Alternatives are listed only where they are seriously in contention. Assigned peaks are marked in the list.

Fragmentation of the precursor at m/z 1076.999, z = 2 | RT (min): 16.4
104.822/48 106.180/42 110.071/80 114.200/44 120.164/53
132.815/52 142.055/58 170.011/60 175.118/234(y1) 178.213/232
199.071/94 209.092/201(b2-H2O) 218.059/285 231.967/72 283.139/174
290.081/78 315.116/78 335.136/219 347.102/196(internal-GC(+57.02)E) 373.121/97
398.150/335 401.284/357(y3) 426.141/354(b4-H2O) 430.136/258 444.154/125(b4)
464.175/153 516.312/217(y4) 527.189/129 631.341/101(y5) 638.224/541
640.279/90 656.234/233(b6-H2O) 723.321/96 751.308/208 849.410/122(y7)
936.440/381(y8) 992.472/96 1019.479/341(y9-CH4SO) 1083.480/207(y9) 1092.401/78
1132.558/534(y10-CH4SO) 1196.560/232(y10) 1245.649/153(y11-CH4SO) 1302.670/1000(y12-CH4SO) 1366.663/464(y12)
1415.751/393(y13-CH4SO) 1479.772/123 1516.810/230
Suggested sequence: EPGC(+57.02)ETIGLLM(+15.99)SSMDDLIR (high, 99%)
Formula: C88H149N23O33S3; Theoretical neutral mass: 2151.9850 Da; Intensity explained: 59%; Precursor neutral mass: 2151.983 Da; Order taken from the database: E1-C4, E5-I7, G8-L9, S13-M14

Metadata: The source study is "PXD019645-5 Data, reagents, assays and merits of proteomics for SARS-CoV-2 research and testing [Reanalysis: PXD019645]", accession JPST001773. Protease used: trypsin. The mass spectrometer was Orbitrap Fusion Lumos.